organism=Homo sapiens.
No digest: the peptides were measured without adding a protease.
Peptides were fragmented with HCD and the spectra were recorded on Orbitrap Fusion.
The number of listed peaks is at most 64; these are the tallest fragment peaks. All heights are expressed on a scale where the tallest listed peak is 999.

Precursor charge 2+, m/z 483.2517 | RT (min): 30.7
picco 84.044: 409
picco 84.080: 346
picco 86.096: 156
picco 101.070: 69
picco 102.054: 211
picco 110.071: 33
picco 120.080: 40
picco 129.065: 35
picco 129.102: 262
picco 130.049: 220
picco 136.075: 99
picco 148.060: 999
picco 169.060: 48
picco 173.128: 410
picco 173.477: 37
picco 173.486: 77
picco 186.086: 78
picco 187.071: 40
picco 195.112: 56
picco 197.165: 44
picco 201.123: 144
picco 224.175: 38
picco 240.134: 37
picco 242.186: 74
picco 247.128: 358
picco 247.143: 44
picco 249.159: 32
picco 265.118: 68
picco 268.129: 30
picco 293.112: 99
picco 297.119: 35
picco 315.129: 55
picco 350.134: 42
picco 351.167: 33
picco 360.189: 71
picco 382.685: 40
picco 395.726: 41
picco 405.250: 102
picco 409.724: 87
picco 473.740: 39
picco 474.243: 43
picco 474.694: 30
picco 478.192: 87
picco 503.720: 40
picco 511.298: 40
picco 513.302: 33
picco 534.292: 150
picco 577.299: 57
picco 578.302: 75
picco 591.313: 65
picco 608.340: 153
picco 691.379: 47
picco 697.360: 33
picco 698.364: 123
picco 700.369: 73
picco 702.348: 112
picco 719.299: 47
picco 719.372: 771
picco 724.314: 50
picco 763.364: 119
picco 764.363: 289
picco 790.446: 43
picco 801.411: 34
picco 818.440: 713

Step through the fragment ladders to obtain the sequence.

At charge 2+, a precursor m/z of 483.2517 gives a neutral mass of 964.489 Da.

y ladder as read from the C-terminus, with water plus a proton (19.018) as the base:
y1 148.060: +129.042 = E
y2 247.128: +99.068 = V
y? 724.314: +477.186 = an unresolved gap
Taking the last y ion from MH+ leaves 241.18 = a gap that fits K + L/I (order open)

b series, reading in from the N-terminus, initial value a proton (1.007):
b2 242.186: +241.179 = a gap that fits K + L/I (order open)
b3 405.250: +163.064 = Y
b4 534.292: +129.042 = E
b5 591.313: +57.021 = G
b6 719.372: +128.059 = Q
b7 818.440: +99.068 = V
MH+ - H2O - last b ion: 129.05 = E

Together the steps give [gap 241.179]YEGQVE, with each open stretch written as its mass.

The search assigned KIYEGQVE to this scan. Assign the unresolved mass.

241.179 = KI (calculated 241.179)
The peptide's calculated mass is 964.487 Da.

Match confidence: firm, 99%
Peak identities: 84.044 = immonium E-H2O, 84.080 = immonium K-NH3, 86.096 = immonium L/I, 101.070 = immonium Q, 102.054 = immonium E, 130.049 = y1-H2O, 136.075 = immonium Y, 148.060 = y1, 169.060 = internal EG-H2O, 186.086 = internal GQ, 187.071 = internal EG, 224.175 = b2-H2O, 242.186 = b2, 247.128 = y2, 265.118 = internal YE-CO, 293.112 = internal YE, 297.119 = internal EGQ-H2O, 315.129 = internal EGQ, 350.134 = internal YEG, 360.189 = b6++, 405.250 = b3, 409.724 = b7++, 474.243 = parent-H2O++, 478.192 = internal YEGQ, 534.292 = b4, 591.313 = b5, 691.379 = a6, 702.348 = b6-NH3, 719.372 = b6, 724.314 = y6, 790.446 = a7, 801.411 = b7-NH3, 818.440 = b7